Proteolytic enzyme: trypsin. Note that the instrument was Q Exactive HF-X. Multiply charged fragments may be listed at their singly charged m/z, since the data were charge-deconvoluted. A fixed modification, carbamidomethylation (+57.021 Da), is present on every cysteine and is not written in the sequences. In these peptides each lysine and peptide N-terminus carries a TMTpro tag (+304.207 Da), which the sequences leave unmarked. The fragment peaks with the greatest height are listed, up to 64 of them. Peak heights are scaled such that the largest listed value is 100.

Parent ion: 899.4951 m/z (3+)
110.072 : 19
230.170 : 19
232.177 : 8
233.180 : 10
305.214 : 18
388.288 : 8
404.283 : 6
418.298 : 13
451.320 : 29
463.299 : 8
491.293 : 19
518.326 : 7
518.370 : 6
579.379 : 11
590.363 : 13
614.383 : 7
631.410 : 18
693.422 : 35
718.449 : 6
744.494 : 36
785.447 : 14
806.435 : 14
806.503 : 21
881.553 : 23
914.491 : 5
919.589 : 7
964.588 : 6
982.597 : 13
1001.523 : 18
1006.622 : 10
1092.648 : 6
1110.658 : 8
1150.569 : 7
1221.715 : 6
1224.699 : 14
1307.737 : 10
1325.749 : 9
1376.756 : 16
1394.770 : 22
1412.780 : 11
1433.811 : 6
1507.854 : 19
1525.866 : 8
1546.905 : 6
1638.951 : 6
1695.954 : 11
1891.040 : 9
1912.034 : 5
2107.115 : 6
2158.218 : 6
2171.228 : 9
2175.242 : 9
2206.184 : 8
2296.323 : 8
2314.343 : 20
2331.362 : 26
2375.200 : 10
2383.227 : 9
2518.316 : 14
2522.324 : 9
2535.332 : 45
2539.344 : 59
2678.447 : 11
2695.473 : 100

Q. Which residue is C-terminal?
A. Lysine, K.

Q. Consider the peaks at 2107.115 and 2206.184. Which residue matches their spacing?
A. The match is valine (V): gap 99.069, residue mass 99.068.

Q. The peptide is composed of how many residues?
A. It has 15 residues.

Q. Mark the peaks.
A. 451.320 y1+, 491.293 b1+, 305.214 cleaved tag, 1001.523 y6+, 806.435 b4+, 785.447 y4+, 590.363 b2+, 1695.954 b9+, 1891.040 y11+, 463.299 a1+, 2206.184 y14+, 1150.569 b7+, 614.383 y2+, 2107.115 y13+, 1546.905 y8+, 1433.811 y7+, 914.491 y5+, 1912.034 b11+

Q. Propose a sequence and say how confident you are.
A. WVTDNTEIKSEGNYK [99%]